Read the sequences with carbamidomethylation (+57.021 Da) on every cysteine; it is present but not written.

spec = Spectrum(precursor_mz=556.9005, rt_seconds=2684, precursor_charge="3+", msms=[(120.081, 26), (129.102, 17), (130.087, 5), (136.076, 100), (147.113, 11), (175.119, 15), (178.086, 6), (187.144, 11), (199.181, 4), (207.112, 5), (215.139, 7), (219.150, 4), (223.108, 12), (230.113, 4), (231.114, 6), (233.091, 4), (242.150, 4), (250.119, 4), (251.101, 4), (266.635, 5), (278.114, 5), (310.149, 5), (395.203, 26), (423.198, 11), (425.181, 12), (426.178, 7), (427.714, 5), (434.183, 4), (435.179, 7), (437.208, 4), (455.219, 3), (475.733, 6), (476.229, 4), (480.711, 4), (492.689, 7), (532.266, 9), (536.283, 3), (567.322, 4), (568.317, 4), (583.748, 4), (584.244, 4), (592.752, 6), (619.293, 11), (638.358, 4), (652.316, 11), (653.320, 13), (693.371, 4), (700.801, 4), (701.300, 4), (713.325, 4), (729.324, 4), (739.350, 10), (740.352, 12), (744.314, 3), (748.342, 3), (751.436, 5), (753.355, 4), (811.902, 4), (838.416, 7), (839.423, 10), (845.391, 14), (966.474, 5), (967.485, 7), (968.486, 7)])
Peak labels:
* 175.119 = y(1) +R
* 395.203 = y(3) +GY
* 532.266 = y(4) +H
* 266.635 = y(4)²⁺
* 619.293 = y(5) +S
* 310.149 = y(5)²⁺
* 748.342 = y(6) +E
* 845.391 = y(7) +P
* 423.198 = y(7)²⁺
* 492.689 = y(8)²⁺ +D(al)
* 592.752 = y(10)²⁺ +SI
* 251.101 = b(2) +YS
* 583.748 = y(10)-H2O²⁺
* 584.244 = y(10)-NH3²⁺
* 700.801 = y(12)-H2O²⁺
* 701.300 = y(12)-NH3²⁺
* 744.314 = y(13)-H2O²⁺
* 233.091 = b(2)-H2O
* 223.108 = a(2)
* 120.081 = F immonium
* 136.076 = Y immonium
Candidates, best first:
1. YSSFSIDPESHGYR, carrying an aluminium ion in place of three protons (+23.958 Da) at an undetermined site, good
Species: Dicentrarchus labrax

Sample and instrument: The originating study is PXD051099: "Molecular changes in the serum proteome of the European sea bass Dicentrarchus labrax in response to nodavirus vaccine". This sample is of Dicentrarchus labrax origin. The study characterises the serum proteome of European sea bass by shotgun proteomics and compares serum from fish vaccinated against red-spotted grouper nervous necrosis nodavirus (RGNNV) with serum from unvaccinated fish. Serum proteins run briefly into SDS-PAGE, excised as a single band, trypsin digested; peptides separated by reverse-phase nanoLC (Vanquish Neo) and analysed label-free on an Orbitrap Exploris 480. Sample conditions: material: blood serum. Proteolytic enzyme: trypsin. Spectrometer: Orbitrap Exploris 480.